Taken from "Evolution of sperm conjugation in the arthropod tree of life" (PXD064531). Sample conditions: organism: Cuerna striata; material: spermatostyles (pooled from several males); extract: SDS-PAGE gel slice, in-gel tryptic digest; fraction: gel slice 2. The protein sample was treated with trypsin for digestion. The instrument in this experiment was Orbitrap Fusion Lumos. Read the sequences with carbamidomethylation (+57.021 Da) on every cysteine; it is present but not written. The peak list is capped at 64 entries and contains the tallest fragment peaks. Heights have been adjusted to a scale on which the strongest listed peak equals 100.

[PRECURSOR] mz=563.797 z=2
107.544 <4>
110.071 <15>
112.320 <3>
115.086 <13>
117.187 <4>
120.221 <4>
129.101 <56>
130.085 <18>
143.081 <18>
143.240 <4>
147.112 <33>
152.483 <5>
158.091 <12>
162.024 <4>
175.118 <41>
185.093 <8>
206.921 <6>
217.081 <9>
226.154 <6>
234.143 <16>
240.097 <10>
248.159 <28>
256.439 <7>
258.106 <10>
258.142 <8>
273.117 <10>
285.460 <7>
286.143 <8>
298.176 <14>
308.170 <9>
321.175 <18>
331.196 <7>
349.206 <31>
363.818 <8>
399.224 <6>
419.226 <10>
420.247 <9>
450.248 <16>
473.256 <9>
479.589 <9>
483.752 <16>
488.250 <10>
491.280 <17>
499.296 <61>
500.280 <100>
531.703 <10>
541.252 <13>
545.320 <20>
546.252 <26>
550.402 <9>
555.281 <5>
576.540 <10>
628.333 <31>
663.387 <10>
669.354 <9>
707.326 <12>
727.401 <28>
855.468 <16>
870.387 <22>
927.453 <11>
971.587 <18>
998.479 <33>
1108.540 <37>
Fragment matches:
  147.112 y1
  234.143 y2
  321.175 y3
  420.247 y4
  491.280 y5
  628.333 y6
  727.401 y7
  855.468 y8
  143.081 b2
  129.101 y1-H2O
  130.085 y1-NH3
  419.226 y8-H2O^2+
  483.752 y9-H2O^2+
  115.086 a2
  555.281 precursor-NH3^2+
  258.142 AVS internal
  308.170 VHA internal
  110.071 Imm-H
Suggested sequence: AAEQVHAVSSK
Certainty: confident
Other possibilities: -
PTMs: none
Molecular formula: C47H79N15O17
Matched intensity: 32%
Cleavages seen: 9 of 10
Measured neutral mass: 1125.579 Da
Order taken from the database: none